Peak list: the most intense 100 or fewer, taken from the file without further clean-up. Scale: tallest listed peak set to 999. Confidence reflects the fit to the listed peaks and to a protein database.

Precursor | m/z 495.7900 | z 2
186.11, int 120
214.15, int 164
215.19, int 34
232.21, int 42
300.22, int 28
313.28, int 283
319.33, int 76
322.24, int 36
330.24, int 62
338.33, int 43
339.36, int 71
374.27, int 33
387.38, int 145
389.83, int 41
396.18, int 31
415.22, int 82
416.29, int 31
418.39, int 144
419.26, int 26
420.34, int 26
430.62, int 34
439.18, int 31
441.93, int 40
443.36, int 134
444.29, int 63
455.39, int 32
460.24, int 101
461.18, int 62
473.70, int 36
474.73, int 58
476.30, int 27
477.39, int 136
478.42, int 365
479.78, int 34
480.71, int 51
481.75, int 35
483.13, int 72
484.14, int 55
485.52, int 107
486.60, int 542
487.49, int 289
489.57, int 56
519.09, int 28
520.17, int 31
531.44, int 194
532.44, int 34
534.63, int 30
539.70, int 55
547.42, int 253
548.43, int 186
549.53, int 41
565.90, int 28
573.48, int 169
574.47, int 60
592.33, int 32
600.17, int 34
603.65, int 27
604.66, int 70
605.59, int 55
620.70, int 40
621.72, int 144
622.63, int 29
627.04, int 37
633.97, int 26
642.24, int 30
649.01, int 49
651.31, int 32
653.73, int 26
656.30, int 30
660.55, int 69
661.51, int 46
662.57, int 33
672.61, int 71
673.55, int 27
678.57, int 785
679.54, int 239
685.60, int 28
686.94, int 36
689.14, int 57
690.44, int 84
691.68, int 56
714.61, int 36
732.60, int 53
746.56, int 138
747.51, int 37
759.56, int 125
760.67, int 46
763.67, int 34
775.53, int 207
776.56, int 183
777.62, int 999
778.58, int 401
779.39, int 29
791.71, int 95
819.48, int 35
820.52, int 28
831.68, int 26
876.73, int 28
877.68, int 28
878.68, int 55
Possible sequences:
* NVVFIVSGR (confidence 99%)
PTMs: none
Calculated mass: 989.5658 Da
Matched intensity: 49%
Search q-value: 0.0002
Protein's organism: Selaginella moellendorffii
Observed mass: 989.565 Da
Labelled peaks: [(777.62, "y7"), (678.57, "y6"), (486.60, "p-H2O 2+"), (778.58, "y7 isotope"), (313.28, "b3"), (679.54, "y6 isotope"), (531.44, "y5"), (573.48, "b5"), (214.15, "b2"), (418.39, "y4"), (443.36, "b4-NH3"), (759.56, "b7"), (186.11, "a2"), (460.24, "b4"), (319.33, "y3"), (672.61, "b6"), (574.47, "b5 isotope"), (760.67, "b7 isotope"), (232.21, "y2"), (532.44, "y5 isotope"), (876.73, "y8"), (673.55, "b6 isotope"), (419.26, "y4 isotope")]

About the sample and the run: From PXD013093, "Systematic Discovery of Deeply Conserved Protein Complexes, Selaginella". The biological source of the sample is Selaginella moellendorffii. Experimental condition: run type: fraction series; material: green tissue; extract: native protein extract, size exclusion chromatography; fraction: SEC fraction 04. Proteolysis: trypsin. Mass spectrometer: Orbitrap Fusion Lumos. Fragment masses are of low resolution, good to about 0.5 m/z.